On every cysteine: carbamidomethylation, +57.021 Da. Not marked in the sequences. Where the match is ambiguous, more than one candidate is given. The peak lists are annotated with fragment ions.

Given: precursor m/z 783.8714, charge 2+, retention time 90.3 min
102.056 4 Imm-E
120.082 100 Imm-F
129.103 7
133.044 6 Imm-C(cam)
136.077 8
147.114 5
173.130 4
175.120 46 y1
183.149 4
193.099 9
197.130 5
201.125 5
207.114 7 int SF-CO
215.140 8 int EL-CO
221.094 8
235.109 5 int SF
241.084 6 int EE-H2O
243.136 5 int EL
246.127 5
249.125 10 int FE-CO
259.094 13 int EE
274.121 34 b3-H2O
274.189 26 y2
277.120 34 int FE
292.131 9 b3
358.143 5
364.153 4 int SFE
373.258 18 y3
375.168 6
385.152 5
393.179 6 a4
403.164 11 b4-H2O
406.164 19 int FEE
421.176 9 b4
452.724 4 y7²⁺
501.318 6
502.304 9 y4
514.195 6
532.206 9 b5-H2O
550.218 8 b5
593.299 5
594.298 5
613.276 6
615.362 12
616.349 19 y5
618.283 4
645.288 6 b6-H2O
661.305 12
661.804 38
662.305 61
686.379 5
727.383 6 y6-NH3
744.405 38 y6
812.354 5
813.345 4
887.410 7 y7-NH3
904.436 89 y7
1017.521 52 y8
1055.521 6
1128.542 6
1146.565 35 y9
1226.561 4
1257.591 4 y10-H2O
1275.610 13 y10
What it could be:
#1 GSFEELCQNQ(deam)VVR | 35%
#2 GSFEELCQN(deam)QVVR | 30%
#3 GSFEELCQ(deam)NQVVR | 30%
The site of the modification is ambiguous.
From protein: Long-chain-fatty-acid--CoA ligase 5 (ACSL5, Q9ULC5) | Residues: 604-616 | Organism: Homo sapiens | Precursor neutral mass: 1565.728 Da

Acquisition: Taxonomy: Homo sapiens. Experimental condition: method: Q Exactive, LC-MS/MS. Peptides were produced with trypsin as the protease. MS2 fragmentation method: HCD.